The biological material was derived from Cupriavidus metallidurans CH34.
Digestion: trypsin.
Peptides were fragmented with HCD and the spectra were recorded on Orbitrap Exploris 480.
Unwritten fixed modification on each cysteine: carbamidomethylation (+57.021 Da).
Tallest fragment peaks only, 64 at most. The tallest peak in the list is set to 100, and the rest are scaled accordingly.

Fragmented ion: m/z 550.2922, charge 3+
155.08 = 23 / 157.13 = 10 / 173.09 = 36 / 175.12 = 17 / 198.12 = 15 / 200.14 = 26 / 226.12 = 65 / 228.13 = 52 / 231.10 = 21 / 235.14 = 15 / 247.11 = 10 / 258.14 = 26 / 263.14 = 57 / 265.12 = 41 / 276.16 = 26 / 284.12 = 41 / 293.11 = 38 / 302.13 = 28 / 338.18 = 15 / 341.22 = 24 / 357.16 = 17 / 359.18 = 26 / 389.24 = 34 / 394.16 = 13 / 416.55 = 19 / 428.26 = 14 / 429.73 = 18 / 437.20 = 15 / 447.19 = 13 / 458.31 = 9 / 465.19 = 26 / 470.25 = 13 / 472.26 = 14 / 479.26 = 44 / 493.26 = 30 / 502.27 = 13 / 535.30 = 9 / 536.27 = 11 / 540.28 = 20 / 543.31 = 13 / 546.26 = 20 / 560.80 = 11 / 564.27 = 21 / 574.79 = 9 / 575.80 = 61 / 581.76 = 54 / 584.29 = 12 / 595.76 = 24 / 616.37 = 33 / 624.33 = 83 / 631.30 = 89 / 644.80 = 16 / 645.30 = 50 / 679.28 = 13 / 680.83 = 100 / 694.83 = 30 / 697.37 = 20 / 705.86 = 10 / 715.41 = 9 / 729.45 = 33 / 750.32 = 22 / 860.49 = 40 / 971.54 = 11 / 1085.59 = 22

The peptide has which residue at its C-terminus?
Lysine (K)

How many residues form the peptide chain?
The peptide is 14 residues long.

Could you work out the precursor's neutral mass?
1647.855 Da, calculated as (m/z − 1.00728) × 3.

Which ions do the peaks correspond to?
mz,ion
276.16,y2
389.24,y3
616.37,y5
729.45,y6
860.49,y7
1085.59,y9
543.31,y9^2+
173.09,b2
302.13,b3
465.19,b4
564.27,b5
258.14,y2-18
971.54,y8-17
155.08,b2-18
284.12,b3-18
447.19,b4-18
546.26,b5-18
437.20,a4
536.27,a5
341.22,LNI internal
357.16,PQM internal
359.18,MLN internal
394.16,TEY internal
472.26,MLNI internal
584.29,PQMLN internal
697.37,PQMLNI internal

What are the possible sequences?
ATEYVPQMLNIIEK
Conf.: 99%

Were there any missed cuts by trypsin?
Count: 0.

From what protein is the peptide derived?
Cysteine--tRNA ligase (cysS, Q1LPF5), residues 145 to 158.

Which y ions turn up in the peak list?
y2, y3, y5, y6, y7 and y9.

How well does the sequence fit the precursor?
The theoretical m/z is 550.2920, which gives an error of +0.3 ppm.